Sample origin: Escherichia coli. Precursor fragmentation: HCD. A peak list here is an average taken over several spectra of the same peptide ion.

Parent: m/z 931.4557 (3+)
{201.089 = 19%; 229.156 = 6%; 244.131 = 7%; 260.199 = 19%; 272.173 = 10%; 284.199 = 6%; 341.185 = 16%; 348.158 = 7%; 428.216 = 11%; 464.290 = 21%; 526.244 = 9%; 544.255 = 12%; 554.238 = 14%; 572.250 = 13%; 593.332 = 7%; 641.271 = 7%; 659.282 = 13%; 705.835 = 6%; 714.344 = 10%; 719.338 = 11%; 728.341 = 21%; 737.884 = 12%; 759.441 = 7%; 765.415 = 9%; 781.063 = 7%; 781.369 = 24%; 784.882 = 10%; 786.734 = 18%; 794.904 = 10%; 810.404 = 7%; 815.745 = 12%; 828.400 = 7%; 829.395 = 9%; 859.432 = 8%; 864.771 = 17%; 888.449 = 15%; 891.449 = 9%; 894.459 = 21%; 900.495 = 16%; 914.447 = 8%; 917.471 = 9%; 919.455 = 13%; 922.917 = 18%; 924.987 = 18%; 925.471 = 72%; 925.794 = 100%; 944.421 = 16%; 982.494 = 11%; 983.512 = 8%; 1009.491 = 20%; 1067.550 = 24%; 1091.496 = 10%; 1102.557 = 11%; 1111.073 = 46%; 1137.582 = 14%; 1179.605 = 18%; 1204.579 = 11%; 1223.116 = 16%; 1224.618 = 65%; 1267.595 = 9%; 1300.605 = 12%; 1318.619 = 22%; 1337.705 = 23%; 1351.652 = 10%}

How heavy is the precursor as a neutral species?
That works out to 2791.345 Da: (m/z − 1.00728) × 3.

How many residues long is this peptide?
25 amino acid residues.

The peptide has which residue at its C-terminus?
Lysine, written K.

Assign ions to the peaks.
260.199,y2
464.290,y4
593.332,y5
765.415,y7
894.459,y8
1009.491,y9
1137.582,y10
1224.618,y11
1337.705,y12
737.884,y13^2
794.904,y14^2
924.987,y16^2
982.494,y17^2
1067.550,y19^2
1111.073,y20^2
1179.605,y21^2
1223.116,y22^2
815.745,y22^3
864.771,y23^3
888.449,y24^3
201.089,b2
348.158,b3
572.250,b5
659.282,b6
829.395,b8
944.421,b9
1091.496,b10
1204.579,b11
1318.619,b12
728.341,b13^2
784.882,b14^2
828.400,b15^2
1102.557,y20-17^2
554.238,b5-18
641.271,b6-18
1300.605,b12-18
719.338,b13-18^2
544.255,a5
925.471,prec-18^3
925.794,prec-17^3
244.131,int KD

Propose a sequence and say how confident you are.
#1 EAFSHSGLDFLNHLSKDETAEGFLK: 0.99